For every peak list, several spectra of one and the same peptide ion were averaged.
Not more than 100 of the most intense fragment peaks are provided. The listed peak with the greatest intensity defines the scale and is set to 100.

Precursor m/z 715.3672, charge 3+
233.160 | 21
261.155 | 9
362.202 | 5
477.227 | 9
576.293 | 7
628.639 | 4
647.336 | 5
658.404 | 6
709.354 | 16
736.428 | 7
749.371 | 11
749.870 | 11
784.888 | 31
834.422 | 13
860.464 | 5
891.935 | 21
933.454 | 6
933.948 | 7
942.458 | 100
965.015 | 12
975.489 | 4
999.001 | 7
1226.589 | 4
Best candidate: FITDVAATVNHDSDIGDLLK - 0.99
Modified residues: none
Calculated monoisotopic mass: 2143.0797 Da
Explained intensity: 94%
Bonds covered: 10 of 19
Peak labels: 233.160 is a2, 261.155 is b2, 362.202 is b3, 477.227 is b4, 576.293 is b5, 628.639 is y18+++, 647.336 is b6, 658.404 is y6, 709.354 is precursor-H2O+++, 749.371 is y14++, 749.870 is y14++ isotope, 784.888 is y15++, 834.422 is y16++, 860.464 is y8, 891.935 is y17++, 933.454 is y18-H2O++, 933.948 is y18-H2O++ isotope, 942.458 is y18++, 975.489 is y9, 999.001 is y19++, 1226.589 is y11

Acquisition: organism=Zea mays. Fragmentation used: CID.